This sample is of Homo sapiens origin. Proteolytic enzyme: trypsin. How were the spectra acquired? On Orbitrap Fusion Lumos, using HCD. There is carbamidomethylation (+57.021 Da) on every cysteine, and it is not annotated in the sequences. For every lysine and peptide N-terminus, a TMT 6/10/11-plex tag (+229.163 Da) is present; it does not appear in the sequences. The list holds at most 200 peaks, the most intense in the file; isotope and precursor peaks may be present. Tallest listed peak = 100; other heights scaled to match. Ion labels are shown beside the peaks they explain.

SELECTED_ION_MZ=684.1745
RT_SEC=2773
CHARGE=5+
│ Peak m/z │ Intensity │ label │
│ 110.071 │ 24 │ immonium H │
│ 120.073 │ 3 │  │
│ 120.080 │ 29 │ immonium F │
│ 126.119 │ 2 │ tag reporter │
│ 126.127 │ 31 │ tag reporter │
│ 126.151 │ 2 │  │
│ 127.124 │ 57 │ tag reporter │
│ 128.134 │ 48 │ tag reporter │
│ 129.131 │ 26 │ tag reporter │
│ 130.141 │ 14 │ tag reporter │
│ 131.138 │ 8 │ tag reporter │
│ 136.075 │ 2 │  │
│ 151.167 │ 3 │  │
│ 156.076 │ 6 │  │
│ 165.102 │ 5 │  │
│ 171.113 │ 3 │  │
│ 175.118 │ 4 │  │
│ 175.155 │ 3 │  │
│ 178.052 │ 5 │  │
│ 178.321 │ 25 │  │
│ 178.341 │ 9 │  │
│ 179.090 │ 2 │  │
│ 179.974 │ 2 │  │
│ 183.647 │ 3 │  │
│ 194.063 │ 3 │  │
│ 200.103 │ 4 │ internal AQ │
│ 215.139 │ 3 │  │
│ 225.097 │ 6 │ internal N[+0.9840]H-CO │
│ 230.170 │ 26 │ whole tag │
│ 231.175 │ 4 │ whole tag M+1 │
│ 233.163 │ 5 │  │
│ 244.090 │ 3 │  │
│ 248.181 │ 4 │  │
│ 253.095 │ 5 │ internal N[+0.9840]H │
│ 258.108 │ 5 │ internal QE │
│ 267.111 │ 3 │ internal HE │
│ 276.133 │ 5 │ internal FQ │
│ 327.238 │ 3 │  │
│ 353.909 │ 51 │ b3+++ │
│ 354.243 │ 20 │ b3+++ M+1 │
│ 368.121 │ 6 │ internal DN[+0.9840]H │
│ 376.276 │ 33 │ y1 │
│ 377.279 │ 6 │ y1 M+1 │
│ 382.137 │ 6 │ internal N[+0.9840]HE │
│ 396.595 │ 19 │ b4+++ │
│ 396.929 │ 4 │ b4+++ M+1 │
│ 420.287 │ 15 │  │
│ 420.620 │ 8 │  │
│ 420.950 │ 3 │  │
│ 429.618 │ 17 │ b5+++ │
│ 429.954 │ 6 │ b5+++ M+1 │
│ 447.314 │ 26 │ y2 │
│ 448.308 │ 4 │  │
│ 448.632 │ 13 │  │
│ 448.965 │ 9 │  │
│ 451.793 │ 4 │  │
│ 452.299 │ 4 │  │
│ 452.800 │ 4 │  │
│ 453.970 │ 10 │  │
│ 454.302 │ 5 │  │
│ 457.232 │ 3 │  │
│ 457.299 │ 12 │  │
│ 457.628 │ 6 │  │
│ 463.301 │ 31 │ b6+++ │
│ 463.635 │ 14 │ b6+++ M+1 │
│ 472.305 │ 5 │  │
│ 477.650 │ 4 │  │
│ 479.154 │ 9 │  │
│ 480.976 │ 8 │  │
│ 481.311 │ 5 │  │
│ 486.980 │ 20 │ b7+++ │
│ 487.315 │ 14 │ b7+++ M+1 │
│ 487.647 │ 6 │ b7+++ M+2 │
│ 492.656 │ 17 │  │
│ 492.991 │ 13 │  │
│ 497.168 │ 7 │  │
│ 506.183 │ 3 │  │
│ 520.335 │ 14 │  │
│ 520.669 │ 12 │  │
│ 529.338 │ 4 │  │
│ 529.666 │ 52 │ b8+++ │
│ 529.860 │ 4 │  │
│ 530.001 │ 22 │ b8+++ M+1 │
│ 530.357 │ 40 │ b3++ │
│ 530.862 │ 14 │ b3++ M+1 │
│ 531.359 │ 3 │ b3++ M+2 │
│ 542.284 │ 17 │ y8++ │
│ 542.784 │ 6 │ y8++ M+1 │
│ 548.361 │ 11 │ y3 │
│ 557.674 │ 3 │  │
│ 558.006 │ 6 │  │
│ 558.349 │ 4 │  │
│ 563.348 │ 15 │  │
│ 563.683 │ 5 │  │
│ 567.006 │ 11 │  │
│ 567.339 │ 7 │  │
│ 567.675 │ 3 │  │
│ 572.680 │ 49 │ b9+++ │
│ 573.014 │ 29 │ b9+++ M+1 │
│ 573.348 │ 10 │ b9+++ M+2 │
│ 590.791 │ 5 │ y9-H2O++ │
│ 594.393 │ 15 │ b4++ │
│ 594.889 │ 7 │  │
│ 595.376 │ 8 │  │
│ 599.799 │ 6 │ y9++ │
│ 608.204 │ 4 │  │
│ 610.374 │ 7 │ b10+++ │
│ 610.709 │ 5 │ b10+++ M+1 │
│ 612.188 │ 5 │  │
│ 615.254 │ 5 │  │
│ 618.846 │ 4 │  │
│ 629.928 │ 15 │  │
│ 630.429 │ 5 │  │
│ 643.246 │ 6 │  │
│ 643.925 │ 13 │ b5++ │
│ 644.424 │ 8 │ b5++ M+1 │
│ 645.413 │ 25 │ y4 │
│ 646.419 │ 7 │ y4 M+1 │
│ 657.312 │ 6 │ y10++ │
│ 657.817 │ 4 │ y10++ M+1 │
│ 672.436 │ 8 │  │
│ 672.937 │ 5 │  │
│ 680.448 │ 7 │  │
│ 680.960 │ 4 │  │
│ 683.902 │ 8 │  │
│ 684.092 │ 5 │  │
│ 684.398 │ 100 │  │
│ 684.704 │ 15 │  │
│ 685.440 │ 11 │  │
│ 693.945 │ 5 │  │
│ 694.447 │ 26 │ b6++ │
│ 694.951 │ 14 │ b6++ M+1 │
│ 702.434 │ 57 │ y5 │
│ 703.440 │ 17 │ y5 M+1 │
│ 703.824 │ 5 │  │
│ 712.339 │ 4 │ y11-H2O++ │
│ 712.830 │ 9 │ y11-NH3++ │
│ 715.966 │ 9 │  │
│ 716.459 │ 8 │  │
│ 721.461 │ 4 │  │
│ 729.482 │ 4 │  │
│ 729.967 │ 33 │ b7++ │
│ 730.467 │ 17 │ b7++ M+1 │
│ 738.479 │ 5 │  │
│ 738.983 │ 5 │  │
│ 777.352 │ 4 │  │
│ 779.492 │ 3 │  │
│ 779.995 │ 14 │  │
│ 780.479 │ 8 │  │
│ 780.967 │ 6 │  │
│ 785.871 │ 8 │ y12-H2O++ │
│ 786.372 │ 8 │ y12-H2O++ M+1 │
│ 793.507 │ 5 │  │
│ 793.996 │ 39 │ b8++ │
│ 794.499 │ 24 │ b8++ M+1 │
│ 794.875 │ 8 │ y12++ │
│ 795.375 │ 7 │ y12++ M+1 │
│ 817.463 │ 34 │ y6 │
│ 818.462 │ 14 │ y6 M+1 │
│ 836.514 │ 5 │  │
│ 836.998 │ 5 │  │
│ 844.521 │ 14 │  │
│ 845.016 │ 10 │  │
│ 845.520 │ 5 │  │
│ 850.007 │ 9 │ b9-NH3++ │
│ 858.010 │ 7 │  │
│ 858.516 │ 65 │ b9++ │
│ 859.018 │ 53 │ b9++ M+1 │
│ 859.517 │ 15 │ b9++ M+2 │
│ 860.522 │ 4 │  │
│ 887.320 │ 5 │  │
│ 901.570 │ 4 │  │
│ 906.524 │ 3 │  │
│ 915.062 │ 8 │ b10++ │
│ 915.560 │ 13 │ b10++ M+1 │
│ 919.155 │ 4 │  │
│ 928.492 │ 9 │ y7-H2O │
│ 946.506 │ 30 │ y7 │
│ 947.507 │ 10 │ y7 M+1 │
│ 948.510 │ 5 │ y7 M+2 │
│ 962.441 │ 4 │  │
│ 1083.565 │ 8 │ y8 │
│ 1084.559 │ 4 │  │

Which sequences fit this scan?
KKDQVTAQEIFQDN[+0.9840]HEDGPTAK
Certainty: fairly high
Other contenders: none found

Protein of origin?
X-ray repair cross-complementing protein 5 (XRCC5, P13010), residues 544 to 565.

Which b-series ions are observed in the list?
b3, b4, b5, b6, b7, b8, b9 and b10.

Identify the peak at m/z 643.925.
Ion: b5++. m/z: 643.925. Corresponds to the first 5 residues (KKDQV), charge 2+.

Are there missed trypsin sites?
2: after K1 and K2.